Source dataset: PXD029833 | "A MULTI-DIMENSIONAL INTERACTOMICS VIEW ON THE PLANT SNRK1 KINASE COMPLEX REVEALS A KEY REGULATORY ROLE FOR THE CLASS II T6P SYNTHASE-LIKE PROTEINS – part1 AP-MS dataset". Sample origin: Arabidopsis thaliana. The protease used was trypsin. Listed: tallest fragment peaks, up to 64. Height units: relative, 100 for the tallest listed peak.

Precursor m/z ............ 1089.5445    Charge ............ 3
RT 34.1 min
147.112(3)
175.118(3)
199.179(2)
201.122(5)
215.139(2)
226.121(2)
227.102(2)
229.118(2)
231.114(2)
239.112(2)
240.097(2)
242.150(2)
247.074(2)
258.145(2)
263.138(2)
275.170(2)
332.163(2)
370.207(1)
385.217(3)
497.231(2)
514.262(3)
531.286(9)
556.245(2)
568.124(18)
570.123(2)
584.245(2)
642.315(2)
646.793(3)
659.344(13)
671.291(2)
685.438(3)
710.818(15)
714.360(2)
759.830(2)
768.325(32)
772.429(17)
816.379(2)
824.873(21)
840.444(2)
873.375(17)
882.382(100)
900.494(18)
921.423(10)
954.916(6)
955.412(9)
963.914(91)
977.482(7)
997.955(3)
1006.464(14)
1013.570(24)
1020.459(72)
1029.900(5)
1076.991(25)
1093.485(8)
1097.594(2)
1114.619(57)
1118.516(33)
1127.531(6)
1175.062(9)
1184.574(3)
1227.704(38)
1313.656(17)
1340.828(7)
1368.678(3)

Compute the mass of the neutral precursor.
3265.612 Da, found by subtracting 1.00728 from the m/z and multiplying the difference by 3.

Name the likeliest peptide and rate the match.
DMLSHSHIGDQAQDLDYLITLQLQQQQK
How sure: 0.99

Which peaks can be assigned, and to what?
882.382 b16++
963.914 b17++
1020.459 b18++
1114.619 y9+
1227.704 y10+
1118.516 b20-H2O++
768.325 b14++
1076.991 b19++
1013.570 y8+
824.873 b15++
900.494 y7+
772.429 y6+
873.375 b16-H2O++
710.818 b13++
659.344 y5+
921.423 b8+
1175.062 b21-H2O++
531.286 y4+
955.412 b17-NH3++
1093.485 b10+
1127.531 b20++
954.916 b17-H2O++
201.122 internal-LS
385.217 y3-H2O+
646.793 b12++
147.112 y1+
514.262 y4-NH3+
1368.678 b24++
332.163 a3+
1097.594 y9-NH3+
642.315 y5-NH3+
759.830 b14-NH3++
584.245 b5+
215.139 internal-IT
242.150 internal-LQ
258.145 y2-NH3+
671.291 b6+
229.118 internal-DL
247.074 b2+
275.170 y2+
370.207 internal-QLQ

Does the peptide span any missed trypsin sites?
None present.